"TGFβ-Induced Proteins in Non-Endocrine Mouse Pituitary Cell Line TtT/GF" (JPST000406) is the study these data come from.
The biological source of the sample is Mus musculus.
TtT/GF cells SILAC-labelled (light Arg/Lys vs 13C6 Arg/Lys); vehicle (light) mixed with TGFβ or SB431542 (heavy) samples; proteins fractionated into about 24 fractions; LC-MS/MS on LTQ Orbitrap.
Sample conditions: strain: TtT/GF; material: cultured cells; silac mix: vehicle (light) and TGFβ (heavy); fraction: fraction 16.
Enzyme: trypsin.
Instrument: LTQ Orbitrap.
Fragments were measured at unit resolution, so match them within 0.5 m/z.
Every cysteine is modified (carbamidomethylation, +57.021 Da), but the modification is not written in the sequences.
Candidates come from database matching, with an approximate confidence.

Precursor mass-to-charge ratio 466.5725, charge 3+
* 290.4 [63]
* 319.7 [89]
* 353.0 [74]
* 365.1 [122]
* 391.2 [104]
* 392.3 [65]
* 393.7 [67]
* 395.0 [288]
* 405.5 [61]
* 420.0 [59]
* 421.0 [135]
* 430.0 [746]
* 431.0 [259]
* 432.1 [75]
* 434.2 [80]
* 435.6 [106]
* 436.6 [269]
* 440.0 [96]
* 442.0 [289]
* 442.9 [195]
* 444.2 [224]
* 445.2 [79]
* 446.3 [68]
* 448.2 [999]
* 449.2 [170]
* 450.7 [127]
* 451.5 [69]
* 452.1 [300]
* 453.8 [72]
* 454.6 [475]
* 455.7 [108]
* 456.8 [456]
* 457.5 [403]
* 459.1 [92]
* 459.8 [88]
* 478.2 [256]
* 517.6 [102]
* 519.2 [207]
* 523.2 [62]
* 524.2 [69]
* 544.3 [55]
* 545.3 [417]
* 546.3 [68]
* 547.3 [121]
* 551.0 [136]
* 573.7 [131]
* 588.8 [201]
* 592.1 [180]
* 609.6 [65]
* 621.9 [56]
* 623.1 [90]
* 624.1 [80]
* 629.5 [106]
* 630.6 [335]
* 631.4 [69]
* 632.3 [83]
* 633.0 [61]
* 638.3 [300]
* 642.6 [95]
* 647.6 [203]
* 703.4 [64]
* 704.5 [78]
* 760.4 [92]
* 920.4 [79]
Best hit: HNIICLQNDHK(+6)
How sure: 0.99
Mods: a heavy SILAC label on K11
Monoisotopic mass: 1396.6977 Da
Share of listed intensity explained: 18%
Bond coverage: 8 of 10
From protein: 26S proteasome non-ATPase regulatory subunit 9 (Psmd9, Q9CR00)
Location: 77-87
Observed mass: 1396.696 Da
Order taken from the database: L6-Q7, N8-D9
Peaks accounted for: 290.4 y2; 519.2 y4; 760.4 y6; 920.4 y7; 517.6 y8 2+; 573.7 y9 2+; 630.6 y10 2+; 421.0 y10 3+; 365.1 b3; 478.2 b4; 638.3 b5; 319.7 b5 2+; 623.1 b10 2+